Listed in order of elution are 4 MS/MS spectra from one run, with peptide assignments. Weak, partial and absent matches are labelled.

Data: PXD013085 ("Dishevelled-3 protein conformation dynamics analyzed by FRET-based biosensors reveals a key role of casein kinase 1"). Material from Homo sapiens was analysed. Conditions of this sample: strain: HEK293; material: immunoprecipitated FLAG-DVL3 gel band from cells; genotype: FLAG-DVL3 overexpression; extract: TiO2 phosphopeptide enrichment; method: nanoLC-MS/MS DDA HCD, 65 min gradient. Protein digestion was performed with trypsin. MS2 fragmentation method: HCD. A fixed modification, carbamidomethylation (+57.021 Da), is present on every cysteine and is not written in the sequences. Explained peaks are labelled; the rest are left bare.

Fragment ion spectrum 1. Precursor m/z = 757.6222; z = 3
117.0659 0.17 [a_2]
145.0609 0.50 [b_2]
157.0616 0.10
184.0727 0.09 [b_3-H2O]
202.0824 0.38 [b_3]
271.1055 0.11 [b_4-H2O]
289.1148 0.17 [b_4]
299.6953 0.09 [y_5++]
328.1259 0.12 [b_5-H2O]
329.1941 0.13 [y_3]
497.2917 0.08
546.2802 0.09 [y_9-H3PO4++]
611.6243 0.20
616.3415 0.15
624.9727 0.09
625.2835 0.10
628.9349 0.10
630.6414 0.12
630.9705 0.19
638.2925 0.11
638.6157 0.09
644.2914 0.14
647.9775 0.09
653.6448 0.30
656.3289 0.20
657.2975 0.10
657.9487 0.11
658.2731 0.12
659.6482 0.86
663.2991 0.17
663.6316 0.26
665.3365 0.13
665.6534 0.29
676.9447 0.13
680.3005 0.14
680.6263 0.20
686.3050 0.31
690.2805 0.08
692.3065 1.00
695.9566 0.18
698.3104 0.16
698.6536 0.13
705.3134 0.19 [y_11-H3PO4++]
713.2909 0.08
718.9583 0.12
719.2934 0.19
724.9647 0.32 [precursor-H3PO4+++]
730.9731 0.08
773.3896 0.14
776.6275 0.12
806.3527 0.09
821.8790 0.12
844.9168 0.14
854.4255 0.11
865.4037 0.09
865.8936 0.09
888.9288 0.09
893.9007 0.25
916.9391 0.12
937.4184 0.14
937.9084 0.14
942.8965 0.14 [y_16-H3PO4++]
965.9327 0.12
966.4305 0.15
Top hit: SGGSGSESDHT(+79.97)TRS(+79.97)S(+79.97)LRGPR
Reliability: long shot, 15%
Also possible: SGGSGSESDHT(+79.97)T(+79.97)RSS(+79.97)LRGPR [long shot, 15%]; SGGSGSESDHT(+79.97)T(+79.97)RS(+79.97)SLRGPR [long shot, 10%]; SGGSGSES(+79.97)DHTT(+79.97)RSS(+79.97)LRGPR [long shot, 10%]
Too few site-determining ions to place the modification firmly.

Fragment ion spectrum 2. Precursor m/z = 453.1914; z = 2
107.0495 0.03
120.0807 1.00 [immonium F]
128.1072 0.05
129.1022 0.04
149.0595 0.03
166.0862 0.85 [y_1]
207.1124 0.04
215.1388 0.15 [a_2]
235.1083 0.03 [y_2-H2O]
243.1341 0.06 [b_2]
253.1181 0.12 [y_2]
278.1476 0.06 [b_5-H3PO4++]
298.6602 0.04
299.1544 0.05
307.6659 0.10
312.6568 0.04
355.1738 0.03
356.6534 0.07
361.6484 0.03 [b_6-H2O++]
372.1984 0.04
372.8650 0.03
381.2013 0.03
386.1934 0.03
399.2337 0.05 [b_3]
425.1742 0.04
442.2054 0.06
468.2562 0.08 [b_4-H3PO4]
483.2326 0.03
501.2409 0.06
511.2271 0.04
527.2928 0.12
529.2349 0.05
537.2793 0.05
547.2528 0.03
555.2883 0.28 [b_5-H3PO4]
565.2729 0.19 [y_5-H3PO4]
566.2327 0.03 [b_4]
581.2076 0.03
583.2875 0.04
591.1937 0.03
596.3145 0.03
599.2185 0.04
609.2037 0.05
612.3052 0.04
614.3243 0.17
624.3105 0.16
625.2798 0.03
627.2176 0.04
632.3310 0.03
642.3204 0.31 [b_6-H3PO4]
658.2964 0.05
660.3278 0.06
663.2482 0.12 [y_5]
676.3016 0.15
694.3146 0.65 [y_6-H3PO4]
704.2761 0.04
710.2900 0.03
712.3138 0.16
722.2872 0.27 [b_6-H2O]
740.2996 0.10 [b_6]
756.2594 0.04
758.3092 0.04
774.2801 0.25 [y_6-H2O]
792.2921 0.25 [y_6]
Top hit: IERS(+79.97)SSF
Reliability: very likely, 95%
Monoisotopic mass: 904.3692 Da | Explained intensity: 67% | Specificity: one end was not made by the enzyme | Order not shown by the fragments: none

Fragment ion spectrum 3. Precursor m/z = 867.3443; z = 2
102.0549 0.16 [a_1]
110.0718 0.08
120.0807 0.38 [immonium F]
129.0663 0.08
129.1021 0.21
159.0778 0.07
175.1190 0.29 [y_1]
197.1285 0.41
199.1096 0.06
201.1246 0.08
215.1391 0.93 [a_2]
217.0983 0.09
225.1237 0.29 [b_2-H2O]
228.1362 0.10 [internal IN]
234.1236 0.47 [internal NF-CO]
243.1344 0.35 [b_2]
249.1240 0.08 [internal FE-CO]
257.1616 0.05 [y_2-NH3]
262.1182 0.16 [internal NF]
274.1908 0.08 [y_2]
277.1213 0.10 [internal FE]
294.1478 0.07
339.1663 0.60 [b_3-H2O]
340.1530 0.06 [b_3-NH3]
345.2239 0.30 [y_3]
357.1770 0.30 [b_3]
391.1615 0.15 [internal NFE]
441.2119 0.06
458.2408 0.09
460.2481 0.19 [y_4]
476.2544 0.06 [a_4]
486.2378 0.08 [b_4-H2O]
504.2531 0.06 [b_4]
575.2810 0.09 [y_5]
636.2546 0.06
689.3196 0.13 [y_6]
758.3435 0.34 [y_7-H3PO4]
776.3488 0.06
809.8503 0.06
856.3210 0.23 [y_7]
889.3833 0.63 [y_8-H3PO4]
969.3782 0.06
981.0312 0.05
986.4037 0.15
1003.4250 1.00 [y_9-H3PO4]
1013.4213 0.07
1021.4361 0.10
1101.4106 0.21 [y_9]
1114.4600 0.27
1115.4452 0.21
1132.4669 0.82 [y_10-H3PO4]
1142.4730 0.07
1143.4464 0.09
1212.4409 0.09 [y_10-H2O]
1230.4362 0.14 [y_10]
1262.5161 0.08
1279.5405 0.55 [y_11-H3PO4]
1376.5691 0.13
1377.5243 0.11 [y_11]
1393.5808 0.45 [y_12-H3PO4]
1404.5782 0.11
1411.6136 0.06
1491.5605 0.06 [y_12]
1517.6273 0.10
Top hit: EINFENMS(+79.97)NDDAVR
Reliability: near certain, 99%
Monoisotopic mass: 1732.6764 Da | Explained intensity: 77% | Specificity: one end was not made by the enzyme | Order not shown by the fragments: E1-I2, N6-M7

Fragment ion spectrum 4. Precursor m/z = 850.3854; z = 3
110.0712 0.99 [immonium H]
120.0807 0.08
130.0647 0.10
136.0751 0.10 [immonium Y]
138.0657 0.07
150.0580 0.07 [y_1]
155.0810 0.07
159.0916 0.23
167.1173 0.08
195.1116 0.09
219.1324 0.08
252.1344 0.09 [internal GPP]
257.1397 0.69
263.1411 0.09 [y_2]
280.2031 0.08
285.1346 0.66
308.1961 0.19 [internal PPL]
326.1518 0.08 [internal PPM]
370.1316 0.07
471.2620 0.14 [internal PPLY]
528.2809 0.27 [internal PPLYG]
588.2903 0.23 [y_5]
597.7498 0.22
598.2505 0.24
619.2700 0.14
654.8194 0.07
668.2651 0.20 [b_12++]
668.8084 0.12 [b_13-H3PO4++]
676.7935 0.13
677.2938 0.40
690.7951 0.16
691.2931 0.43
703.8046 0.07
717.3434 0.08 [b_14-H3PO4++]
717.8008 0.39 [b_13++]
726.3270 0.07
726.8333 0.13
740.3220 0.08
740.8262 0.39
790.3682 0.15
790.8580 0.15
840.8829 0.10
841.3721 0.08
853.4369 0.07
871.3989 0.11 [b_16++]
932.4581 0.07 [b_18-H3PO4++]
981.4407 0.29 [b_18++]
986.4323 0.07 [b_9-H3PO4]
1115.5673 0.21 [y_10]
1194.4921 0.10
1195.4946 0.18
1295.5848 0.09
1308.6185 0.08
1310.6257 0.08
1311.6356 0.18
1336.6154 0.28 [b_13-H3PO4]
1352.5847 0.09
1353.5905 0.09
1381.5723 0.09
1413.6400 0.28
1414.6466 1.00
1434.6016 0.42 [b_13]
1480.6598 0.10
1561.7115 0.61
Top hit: SHHTHPS(+79.97)YGPPGVPPLYGPPMLM
Reliability: toss-up, 40%
Also possible: S(+79.97)HHTHPSYGPPGVPPLYGPPMLM [long shot, 30%]; SHHT(+79.97)HPSYGPPGVPPLYGPPMLM [long shot, 20%]
Too few site-determining ions to place the modification firmly.